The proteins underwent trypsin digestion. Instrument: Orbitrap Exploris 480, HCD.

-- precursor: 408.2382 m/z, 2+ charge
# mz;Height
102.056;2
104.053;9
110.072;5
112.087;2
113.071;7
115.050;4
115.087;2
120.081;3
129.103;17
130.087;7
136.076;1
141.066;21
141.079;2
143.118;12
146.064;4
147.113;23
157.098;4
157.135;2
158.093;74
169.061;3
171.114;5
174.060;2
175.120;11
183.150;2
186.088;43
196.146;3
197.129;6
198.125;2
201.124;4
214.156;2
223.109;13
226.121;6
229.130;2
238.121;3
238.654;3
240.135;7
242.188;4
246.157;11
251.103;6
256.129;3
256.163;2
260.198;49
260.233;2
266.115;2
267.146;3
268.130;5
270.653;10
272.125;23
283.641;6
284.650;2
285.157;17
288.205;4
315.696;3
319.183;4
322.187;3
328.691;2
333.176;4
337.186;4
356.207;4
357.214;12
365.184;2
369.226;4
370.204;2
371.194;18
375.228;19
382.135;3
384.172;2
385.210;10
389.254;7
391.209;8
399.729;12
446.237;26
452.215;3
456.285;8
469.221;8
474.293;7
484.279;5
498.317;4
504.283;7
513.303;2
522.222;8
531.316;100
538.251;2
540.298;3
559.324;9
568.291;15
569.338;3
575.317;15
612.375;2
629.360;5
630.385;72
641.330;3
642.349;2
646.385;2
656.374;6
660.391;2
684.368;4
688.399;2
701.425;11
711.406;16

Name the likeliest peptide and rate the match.
* NAVGVDIK, 0.99

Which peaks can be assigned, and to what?
147.11 y1, 260.20 y2, 375.23 y3, 474.29 y4, 531.32 y5, 630.39 y6, 315.70 y6(2+), 701.43 y7, 186.09 b2, 285.16 b3, 129.10 y1-18, 130.09 y1-17, 242.19 y2-18, 357.21 y3-18, 456.29 y4-18, 513.30 y5-18, 612.38 y6-18, 169.06 b2-17, 267.15 b3-18, 268.13 b3-17, 158.09 a2, 143.12 internal-AV-28, 157.10 internal-VG, 171.11 internal-AV, 272.13 internal-GVD, 371.19 internal-VGVD, 385.21 internal-GVDI
Likely also present: ALHM[+15.9949]VPLAEAR (3+), giving 175.12 y1, 246.16 y2, 322.19 b3, 446.24 y4, 469.22 b4, 559.32 y5, 568.29 b5, 656.37 y6